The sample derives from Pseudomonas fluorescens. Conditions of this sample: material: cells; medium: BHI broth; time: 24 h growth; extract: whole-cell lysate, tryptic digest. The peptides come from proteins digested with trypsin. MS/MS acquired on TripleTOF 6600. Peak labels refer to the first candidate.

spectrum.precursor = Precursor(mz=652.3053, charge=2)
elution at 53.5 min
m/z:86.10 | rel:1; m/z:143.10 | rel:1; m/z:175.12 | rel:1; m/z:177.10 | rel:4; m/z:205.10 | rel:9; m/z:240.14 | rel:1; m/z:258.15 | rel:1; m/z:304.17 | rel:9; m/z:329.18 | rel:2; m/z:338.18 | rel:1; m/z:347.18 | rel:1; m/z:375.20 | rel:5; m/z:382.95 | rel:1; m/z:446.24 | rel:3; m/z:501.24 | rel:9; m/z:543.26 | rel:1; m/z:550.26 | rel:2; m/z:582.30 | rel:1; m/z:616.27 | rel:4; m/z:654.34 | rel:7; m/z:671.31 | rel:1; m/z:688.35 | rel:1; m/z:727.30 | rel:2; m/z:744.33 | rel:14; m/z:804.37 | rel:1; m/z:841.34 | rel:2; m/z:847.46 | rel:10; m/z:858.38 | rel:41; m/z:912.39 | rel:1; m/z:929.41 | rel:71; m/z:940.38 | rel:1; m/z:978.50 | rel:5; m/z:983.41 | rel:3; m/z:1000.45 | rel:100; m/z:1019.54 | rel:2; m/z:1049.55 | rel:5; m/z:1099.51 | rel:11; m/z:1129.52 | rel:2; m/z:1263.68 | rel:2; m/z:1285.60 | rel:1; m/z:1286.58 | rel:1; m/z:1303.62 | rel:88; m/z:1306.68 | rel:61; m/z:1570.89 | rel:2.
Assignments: y1 (175.12) | a2 (177.10) | b2 (205.10) | b3 (304.17) | y2 (338.18) | b4 (375.20) | b5 (446.24) | y3 (501.24) | b6-NH3 (543.26) | y9²⁺ (550.26) | y4 (616.27) | b7-NH3 (671.31) | b7 (688.35) | y5-NH3 (727.30) | y5 (744.33) | y6-NH3 (841.34) | y6 (858.38) | y7-NH3 (912.39) | y7 (929.41) | y8-NH3 (983.41) | y8 (1000.45) | y9 (1099.51) | b10 (1129.52) | prec (1303.62)
Putative peptide: GFVAANQDYYR
Reliability: high, 99%
Other possibilities: none in contention
Mods: none
Theoretical neutral mass: 1302.5993 Da
Precursor mass error: -2.5 ppm
Share of listed intensity explained: 78%
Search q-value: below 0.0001